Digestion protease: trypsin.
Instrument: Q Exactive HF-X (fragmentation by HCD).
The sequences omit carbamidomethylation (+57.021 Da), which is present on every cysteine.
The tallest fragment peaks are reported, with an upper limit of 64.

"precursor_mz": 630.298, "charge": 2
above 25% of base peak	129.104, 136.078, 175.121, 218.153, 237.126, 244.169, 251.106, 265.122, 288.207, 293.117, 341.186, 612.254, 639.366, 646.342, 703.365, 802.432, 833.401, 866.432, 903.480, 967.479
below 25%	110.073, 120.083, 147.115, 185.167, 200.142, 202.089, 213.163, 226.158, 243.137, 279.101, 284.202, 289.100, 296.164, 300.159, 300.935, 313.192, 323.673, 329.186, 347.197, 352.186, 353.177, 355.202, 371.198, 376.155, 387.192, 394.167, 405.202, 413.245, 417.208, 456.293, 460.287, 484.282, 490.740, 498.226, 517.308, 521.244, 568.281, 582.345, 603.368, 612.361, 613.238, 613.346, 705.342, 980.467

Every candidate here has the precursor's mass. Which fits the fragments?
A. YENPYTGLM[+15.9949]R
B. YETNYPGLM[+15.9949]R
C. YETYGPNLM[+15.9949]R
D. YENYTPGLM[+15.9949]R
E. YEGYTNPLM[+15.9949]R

Candidate C: YETYGPNLM[+15.9949]R.

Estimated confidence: near certain
Explained peaks:
| m/z | ion |
|---|---|
| 136.078 | immonium Y |
| 175.121 | y1 |
| 265.122 | a2 |
| 293.117 | b2 |
| 323.673 | y5++ |
| 352.186 | y6++ |
| 376.155 | b3-H2O |
| 394.167 | b3 |
| 582.345 | y5-CH4SO |
| 639.366 | y6-CH4SO |
| 646.342 | y5 |
| 703.365 | y6 |
| 802.432 | y7-CH4SO |
| 866.432 | y7 |
| 903.480 | y8-CH4SO |
| 967.479 | y8 |
Looks chimeric with: DYFGAHTYER, 2+, precursor 629.79. Ions: b2 279.101, y4 568.281, y5 705.342, y7 833.401, y8 980.467